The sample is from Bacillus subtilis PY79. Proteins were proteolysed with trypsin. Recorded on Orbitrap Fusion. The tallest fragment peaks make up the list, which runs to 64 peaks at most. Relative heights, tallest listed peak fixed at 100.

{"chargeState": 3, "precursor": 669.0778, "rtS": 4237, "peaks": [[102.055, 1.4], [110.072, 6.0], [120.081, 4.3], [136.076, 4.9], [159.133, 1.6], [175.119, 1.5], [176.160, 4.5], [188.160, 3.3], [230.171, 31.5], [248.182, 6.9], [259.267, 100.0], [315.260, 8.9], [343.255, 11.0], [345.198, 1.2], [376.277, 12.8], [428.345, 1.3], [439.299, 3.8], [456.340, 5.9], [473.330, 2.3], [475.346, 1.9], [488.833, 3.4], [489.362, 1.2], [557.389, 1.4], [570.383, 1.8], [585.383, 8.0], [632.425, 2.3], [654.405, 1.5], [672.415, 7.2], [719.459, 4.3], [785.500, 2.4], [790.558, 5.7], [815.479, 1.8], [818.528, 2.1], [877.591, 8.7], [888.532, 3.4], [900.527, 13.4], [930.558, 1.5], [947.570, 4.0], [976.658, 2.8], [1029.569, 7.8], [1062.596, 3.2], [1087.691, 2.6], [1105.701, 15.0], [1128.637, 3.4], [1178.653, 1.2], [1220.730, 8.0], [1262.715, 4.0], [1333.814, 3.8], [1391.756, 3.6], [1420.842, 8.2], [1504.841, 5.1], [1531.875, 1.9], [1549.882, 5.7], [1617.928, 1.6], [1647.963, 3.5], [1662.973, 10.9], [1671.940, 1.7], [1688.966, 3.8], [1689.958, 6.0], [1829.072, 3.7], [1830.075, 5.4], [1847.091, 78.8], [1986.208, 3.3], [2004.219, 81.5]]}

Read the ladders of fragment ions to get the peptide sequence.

Precursor (3+) at m/z 669.0778: neutral mass 2004.212 Da.

The y series goes from the C-terminus, and its starting value is water plus a proton (19.018):
y1 376.277: +357.259 = K(+229.16)
y3 790.558: +414.281 = a gap, perhaps G + K(+229.16)
y4 877.591: +87.033 = S
y5 976.658: +99.067 = V
y6 1105.701: +129.043 = E
y7 1220.730: +115.029 = D
y8 1333.814: +113.084 = L/I
y9 1420.842: +87.028 = S
y10 1549.882: +129.040 = E
y11 1662.973: +113.091 = L/I
Gap between the last y ion and the whole peptide (MH+): 342.25 = L/I with the terminal +229.16

b series (read from the N-terminus; start 1.007, a proton):
b1 343.255: +342.248 = L/I with the terminal +229.16
b2 456.340: +113.085 = L/I
b3 585.383: +129.043 = E
b4 672.415: +87.032 = S
b5 785.500: +113.085 = L/I
b6 900.527: +115.027 = D
b7 1029.569: +129.042 = E
b8 1128.637: +99.068 = V

From these steps alone: [TMT6plex]-LLESLDEVS[414.281 Da]K[TMT6plex]. L = Leu or Ile.

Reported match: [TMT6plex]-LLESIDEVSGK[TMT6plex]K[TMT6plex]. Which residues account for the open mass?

- GK[TMT6plex]: calculated 414.279, observed 414.281
Total: 2004.208 Da calculated, 2004.212 Da from the precursor.

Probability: 99%
Ions assigned: 376.28 -> y1, 790.56 -> y3, 877.59 -> y4, 439.30 -> y4 2+, 976.66 -> y5, 488.83 -> y5 2+, 1105.70 -> y6, 1220.73 -> y7, 1333.81 -> y8, 1420.84 -> y9, 1549.88 -> y10, 1662.97 -> y11, 343.26 -> b1, 456.34 -> b2, 585.38 -> b3, 672.42 -> b4, 785.50 -> b5, 900.53 -> b6, 1029.57 -> b7, 1128.64 -> b8, 815.48 -> b11 2+, 1087.69 -> y6-H2O, 1531.88 -> y10-H2O, 654.41 -> b4-H2O, 315.26 -> a1, 428.35 -> a2, 557.39 -> a3, 102.06 -> immonium E, 230.17 -> intact tag